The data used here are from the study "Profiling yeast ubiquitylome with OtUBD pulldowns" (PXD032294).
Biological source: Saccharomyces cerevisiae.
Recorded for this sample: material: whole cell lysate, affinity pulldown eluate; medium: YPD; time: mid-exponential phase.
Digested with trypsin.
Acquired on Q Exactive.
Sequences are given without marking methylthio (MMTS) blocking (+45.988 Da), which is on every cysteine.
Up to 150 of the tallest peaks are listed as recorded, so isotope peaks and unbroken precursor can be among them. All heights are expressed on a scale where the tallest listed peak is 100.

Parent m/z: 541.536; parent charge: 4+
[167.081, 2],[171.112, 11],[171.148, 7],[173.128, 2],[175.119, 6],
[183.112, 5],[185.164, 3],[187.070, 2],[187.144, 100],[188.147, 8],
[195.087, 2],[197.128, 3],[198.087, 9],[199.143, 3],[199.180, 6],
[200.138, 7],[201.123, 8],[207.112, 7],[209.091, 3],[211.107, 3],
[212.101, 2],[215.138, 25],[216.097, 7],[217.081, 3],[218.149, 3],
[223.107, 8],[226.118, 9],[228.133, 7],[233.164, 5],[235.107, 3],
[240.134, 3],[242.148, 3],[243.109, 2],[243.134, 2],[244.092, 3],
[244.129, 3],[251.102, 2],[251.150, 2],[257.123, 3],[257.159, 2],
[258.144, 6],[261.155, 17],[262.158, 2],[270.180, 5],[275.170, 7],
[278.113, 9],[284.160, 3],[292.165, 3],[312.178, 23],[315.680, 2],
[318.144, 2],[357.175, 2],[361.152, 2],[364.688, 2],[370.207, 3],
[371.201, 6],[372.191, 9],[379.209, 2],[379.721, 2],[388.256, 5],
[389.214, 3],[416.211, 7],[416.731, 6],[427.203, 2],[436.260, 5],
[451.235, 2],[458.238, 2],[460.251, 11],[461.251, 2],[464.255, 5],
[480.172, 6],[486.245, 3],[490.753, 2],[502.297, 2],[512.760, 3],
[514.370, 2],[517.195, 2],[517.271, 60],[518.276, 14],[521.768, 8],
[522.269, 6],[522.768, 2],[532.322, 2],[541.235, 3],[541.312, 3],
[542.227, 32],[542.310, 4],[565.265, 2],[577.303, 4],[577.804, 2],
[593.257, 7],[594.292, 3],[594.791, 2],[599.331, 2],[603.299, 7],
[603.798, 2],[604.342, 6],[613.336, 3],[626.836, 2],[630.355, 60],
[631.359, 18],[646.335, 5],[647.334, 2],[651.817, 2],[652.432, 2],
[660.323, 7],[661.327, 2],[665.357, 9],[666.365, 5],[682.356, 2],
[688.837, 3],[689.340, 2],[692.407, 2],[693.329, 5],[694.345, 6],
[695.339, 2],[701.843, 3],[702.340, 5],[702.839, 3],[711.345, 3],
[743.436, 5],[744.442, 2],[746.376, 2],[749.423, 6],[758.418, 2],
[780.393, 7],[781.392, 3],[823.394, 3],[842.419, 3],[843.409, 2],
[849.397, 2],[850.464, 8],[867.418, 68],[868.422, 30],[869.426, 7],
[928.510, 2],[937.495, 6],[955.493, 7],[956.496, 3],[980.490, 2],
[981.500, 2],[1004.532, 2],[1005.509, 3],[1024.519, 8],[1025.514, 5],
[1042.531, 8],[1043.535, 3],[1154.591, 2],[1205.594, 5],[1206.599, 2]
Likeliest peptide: YKGHLENISYNTLIGAQNK
Match confidence: 99%
Alternative assignments: none
Monoisotopic mass: 2162.1120 Da | Explained intensity: 33% | Protein: Homocitrate dehydratase, mitochondrial (ACO2, P39533) | Species: Saccharomyces cerevisiae | Precursor neutral mass: 2162.115 Da
Fragment ions:
y5: 517.271
y6: 630.355
y6 isotope: 631.359
y2: 261.155
y5 isotope: 518.276
y4: 460.251
y3-NH3: 372.191
b9: 1042.531
b9++: 521.768
b9-H2O: 1024.519
b8: 955.493
b11++: 660.323
b10++: 603.299
y3-H2O: 371.201
b8-H2O: 937.495
b9++ isotope: 522.269
b10: 1205.594
y7: 743.436
b9-H2O isotope: 1025.514
y2-NH3: 244.129
int IGA: 242.148
b12-H2O++: 701.843
b6-NH3: 711.345
b9-H2O++: 512.760
b8 isotope: 956.496
b4: 486.245
b2: 292.165
y3: 389.214
b10-H2O++: 594.292
int IGAQ: 370.207
b9 isotope: 1043.535
b7: 842.419
int GAQ: 257.123
y7 isotope: 744.442
b10 isotope: 1206.599
b10++ isotope: 603.798
b6++: 364.688
b10-H2O++ isotope: 594.791
y4 isotope: 461.251
y2 isotope: 262.158
b9++ 2nd isotope: 522.768
int LEN: 357.175
b5: 599.331
y6++: 315.680